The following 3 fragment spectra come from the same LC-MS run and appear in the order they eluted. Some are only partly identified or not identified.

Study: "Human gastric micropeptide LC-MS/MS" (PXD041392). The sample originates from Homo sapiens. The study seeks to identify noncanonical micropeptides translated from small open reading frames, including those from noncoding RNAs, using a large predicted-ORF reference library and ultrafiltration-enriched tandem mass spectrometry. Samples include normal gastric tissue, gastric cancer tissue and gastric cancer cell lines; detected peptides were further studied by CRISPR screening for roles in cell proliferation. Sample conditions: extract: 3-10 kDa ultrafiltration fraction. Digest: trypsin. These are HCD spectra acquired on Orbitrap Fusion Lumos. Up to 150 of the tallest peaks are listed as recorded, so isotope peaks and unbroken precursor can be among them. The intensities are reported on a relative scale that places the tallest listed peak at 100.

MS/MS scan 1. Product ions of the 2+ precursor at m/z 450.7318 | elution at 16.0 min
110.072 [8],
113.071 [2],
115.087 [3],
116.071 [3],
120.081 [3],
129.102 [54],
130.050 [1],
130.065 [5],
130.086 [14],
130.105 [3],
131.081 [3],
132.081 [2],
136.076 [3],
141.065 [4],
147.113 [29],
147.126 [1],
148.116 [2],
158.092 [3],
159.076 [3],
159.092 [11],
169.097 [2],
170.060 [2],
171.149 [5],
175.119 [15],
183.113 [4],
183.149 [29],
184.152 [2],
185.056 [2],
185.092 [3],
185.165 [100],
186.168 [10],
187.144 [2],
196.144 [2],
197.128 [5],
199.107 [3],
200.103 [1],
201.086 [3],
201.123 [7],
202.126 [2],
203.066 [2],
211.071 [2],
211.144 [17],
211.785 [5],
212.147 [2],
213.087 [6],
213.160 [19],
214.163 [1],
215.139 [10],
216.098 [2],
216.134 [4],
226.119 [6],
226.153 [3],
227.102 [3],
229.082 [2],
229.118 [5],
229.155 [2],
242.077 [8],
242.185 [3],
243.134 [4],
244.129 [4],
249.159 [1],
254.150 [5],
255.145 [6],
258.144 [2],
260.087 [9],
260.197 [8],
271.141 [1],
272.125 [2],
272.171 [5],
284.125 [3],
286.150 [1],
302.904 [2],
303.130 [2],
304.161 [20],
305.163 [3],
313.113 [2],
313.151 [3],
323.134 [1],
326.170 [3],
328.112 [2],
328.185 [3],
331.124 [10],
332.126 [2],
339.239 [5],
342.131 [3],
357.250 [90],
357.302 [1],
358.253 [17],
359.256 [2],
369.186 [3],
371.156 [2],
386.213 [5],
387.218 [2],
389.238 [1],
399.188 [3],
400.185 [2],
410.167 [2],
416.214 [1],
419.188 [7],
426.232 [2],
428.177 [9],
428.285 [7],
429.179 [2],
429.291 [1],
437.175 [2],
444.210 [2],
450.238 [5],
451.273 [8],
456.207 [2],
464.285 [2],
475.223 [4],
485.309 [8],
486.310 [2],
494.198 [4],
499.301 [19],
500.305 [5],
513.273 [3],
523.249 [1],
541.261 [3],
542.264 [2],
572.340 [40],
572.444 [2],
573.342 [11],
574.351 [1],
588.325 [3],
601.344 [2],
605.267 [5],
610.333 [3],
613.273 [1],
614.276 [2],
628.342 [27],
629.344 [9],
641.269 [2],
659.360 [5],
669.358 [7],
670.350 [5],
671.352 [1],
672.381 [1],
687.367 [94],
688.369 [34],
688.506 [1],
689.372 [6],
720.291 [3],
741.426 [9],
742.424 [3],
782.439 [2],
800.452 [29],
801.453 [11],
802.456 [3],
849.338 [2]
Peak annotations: no assignments
Candidates: none found

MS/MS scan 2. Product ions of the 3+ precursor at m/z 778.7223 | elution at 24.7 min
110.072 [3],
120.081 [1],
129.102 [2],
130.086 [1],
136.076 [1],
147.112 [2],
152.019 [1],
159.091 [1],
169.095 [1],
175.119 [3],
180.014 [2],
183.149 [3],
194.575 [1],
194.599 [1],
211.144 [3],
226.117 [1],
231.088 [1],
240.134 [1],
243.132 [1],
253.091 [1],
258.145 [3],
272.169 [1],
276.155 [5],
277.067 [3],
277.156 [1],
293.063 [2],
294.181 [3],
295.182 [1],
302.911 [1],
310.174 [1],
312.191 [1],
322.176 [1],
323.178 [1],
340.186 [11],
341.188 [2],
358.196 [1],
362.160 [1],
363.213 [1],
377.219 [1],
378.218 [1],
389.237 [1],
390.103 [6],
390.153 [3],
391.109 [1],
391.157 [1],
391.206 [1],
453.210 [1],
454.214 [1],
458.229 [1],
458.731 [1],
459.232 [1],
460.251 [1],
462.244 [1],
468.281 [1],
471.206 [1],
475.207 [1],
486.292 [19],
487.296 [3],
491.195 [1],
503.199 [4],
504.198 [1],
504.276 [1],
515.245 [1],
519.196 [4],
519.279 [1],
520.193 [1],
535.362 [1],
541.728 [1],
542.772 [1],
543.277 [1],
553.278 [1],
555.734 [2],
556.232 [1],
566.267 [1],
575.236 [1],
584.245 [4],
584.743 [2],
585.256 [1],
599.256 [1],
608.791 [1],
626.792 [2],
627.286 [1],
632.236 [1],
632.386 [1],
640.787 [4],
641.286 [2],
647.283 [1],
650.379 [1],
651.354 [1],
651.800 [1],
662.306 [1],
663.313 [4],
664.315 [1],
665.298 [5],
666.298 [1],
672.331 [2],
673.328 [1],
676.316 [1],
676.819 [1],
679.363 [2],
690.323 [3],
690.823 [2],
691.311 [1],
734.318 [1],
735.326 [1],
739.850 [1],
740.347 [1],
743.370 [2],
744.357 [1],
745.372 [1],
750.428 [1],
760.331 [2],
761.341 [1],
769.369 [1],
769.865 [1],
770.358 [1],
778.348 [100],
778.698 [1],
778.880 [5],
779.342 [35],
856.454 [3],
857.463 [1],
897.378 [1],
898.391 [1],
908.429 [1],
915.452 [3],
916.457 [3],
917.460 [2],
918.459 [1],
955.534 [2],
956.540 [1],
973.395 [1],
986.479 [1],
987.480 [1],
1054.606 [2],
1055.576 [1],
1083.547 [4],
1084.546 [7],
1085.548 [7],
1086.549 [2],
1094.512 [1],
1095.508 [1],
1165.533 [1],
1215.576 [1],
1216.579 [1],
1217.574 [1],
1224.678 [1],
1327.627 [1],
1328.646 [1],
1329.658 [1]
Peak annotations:
Imm-H: 110.072
Imm-Y: 136.076
y1: 175.119
y2: 272.169
y4: 460.251
b4: 471.206
y10-NH3++: 519.279
b10++: 555.734
b10++ iso1: 556.232
b11-H2O++: 575.236
b11++: 584.245
b11++ iso1: 584.743
b5: 599.256
b12++: 640.787
b12++ iso1: 641.286
y6: 672.331
y6 iso1: 673.328
b13++: 690.323
b13++ iso1: 690.823
b14++: 739.850
b14++ iso1: 740.347
y7: 743.370
y8: 856.454
y8 iso1: 857.463
y9: 955.534
y9 iso1: 956.540
b9: 973.395
y10: 1054.606
y12: 1224.678
Candidates:
1) [Delta:H(2)C(2)]-SGYHQSASEHGLVVIAPDTSPR (favoured, 70%)

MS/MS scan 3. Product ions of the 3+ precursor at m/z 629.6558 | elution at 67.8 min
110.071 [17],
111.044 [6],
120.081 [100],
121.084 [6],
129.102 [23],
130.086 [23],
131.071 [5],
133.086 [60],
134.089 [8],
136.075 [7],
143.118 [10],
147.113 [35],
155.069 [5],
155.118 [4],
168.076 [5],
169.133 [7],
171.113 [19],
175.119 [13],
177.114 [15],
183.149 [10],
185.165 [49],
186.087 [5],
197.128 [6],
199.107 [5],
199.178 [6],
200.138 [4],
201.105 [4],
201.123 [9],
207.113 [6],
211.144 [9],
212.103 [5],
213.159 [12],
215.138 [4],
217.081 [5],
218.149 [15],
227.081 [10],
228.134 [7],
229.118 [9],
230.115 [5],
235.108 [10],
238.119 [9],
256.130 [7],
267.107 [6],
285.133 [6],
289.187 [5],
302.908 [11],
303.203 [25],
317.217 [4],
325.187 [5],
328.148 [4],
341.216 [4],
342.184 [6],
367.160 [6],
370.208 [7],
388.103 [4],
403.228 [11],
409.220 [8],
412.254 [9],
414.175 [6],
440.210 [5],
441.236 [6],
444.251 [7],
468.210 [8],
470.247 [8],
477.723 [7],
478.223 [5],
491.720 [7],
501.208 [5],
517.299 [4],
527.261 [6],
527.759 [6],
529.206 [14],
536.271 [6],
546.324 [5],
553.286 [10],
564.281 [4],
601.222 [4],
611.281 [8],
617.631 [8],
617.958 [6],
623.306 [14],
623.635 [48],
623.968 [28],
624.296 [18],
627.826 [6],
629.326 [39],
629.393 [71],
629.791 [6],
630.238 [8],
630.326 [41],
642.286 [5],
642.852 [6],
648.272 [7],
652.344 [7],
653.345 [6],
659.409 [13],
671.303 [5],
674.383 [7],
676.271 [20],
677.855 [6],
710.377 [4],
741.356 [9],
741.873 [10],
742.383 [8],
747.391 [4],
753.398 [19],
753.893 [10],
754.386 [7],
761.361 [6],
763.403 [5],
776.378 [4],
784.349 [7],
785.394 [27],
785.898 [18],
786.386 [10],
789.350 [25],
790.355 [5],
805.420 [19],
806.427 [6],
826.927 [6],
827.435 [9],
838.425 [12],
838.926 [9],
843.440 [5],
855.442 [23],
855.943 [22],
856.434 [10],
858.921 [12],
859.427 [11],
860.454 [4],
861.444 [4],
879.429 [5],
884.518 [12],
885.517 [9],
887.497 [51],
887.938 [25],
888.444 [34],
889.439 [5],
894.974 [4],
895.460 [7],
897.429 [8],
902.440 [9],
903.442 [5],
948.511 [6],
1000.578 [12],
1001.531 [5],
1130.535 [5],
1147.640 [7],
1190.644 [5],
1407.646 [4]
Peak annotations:
Imm-F: 120.081
Imm-F iso1: 121.084
y1-H2O: 129.102
y1-NH3: 130.086
a2: 143.118
y1: 147.113
b2: 171.113
y4-NH3++: 201.105
y3: 303.203
internal LVQ: 341.216
y5: 517.299
y11++: 627.826
y13++: 741.873
y14-CH4SO++: 753.398
y14-CH4SO++ iso1: 753.893
y7: 763.403
b7: 784.349
y14++: 785.394
y14++ iso1: 785.898
y15-CH4SO++: 826.927
y15-CH4SO++ iso1: 827.435
y15++: 858.921
y15++ iso1: 859.427
b8-H2O: 879.429
b8: 897.429
y11-CH4SO: 1190.644
Candidates:
1) LGFSEVELVQM[Oxidation]VVDGVK plus a sodium ion in place of a proton (+21.982 Da), site not determined (probable, 90%)